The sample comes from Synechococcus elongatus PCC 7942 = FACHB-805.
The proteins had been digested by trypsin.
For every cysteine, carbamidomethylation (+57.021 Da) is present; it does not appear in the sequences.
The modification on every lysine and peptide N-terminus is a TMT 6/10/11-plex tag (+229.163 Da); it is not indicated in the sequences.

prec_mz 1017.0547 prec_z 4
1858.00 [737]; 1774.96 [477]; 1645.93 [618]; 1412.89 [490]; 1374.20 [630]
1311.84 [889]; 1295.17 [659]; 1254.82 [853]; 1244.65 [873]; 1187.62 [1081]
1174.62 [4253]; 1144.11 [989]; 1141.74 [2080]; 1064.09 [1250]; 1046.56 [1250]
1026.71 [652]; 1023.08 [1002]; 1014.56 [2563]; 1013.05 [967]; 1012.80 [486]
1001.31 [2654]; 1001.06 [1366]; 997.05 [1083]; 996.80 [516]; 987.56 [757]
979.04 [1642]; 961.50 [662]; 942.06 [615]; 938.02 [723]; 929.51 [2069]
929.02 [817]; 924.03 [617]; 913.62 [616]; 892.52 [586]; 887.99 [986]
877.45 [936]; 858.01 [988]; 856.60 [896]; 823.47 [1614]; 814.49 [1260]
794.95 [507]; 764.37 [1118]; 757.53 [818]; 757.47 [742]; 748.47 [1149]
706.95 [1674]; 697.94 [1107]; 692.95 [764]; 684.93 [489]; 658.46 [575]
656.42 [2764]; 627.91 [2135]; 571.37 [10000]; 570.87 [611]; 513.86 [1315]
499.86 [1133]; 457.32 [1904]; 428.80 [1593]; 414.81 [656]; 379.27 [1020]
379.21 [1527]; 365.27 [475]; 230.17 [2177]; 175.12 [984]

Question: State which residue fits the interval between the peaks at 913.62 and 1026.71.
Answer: A gap of 113.09 fits leucine or isoleucine (L/I), residue mass 113.08.

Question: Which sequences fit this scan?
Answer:
* AKVVGIDLGTTNSCVAVM(+15.99)EGGKPTVIANAEGFR, probability 0.99

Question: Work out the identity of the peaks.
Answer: 175.12 y1; 230.17 intact tag; 379.21 y3; 379.27 b3++; 428.80 b4++; 457.32 b5++; 513.86 b6++; 571.37 b7++; 627.91 b8++; 656.42 b9++; 658.46 b2; 697.94 b10-H2O++; 706.95 b10++; 748.47 b11-H2O++; 757.47 b11++; 757.53 b3; 764.37 y7; 794.95 y13++; 814.49 b12++; 823.47 y14++; 856.60 b4; 858.01 b13++; 877.45 y8; 887.99 y15++; 913.62 b5; 929.02 b14-H2O++; 929.51 b14-NH3++; 938.02 b14++; 961.50 y16++; 979.04 b15-NH3++; 987.56 b15++; 1001.06 prec-CH4SO++++; 1001.31 prec-CH4SO++++ isotope; 1012.80 prec-NH3++++; 1013.05 prec-NH3++++ isotope; 1014.56 b16-NH3++; 1023.08 b16++; 1026.71 b6; 1046.56 y18++; 1064.09 b17-NH3++; 1141.74 b7; 1174.62 y11; 1254.82 b8; 1311.84 b9; 1412.89 b10; 1645.93 y14; 1774.96 y15; 1858.00 b14-NH3

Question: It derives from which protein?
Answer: Chaperone protein dnaK2 (dnaK2, P50021), residues 2 to 34; number of other genes with the same peptide: 1.

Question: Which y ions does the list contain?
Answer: y1, y3, y7, y8, y11, y13, y14, y15, y16 and y18.

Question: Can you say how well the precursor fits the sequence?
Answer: The theoretical m/z is 1017.0575, which gives an error of -2.7 ppm.

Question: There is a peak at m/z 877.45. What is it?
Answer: The identity of the m/z 877.45 peak is y8: the last 8 residues (IANAEGFR), charge 1+.